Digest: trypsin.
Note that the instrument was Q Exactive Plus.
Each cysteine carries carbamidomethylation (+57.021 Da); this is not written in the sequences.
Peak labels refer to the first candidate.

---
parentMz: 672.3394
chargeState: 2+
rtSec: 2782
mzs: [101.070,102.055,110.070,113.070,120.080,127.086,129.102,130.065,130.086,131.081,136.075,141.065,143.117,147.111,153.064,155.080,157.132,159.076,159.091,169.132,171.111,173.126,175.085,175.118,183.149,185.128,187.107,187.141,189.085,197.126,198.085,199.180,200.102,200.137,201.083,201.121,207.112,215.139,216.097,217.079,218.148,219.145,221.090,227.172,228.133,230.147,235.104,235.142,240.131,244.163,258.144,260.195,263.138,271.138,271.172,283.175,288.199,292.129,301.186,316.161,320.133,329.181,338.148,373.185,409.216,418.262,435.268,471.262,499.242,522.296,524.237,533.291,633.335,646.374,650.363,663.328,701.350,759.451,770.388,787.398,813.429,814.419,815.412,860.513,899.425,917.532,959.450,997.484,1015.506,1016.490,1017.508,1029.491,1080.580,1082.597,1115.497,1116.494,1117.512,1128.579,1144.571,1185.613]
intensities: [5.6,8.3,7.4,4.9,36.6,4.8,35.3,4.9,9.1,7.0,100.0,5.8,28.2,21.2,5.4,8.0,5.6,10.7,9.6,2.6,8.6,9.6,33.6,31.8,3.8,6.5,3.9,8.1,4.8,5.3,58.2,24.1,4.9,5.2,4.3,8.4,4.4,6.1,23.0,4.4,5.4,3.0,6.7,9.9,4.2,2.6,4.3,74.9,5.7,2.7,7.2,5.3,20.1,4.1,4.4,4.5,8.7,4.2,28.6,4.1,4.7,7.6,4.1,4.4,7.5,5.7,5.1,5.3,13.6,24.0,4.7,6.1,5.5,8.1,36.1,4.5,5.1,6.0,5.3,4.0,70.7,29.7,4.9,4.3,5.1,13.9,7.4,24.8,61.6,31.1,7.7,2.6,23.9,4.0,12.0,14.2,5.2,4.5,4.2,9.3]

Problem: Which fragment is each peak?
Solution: {"175.118": "y1", "288.199": "y2", "435.268": "y3", "522.296": "y4", "650.363": "y5", "813.429": "y6", "1015.506": "y7", "1128.579": "y8", "1185.613": "y9", "159.076": "b2", "216.097": "b3", "329.181": "b4", "271.172": "y2-NH3", "633.335": "y5-NH3", "997.484": "y7-H2O", "499.242": "y7-H2O++", "141.065": "b2-H2O", "198.085": "b3-H2O", "131.081": "a2", "301.186": "a4", "663.328": "prec-H2O++", "143.117": "internal GL-CO", "171.111": "internal GL", "240.131": "internal SGL-H2O", "258.144": "internal SGL", "292.129": "internal YQ", "373.185": "internal GLW(+15.99)", "101.070": "imm(Q)", "120.080": "imm(F)", "136.075": "imm(Y)", "159.091": "imm(W)"}

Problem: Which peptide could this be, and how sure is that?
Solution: ASGLW(+15.99)YQSFLR
Match confidence: 90%

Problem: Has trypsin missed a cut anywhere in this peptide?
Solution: Missed cleavages: none.

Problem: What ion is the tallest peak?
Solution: The peak at m/z 136.075 is assigned to imm(Y), which represents the immonium ion of tyrosine.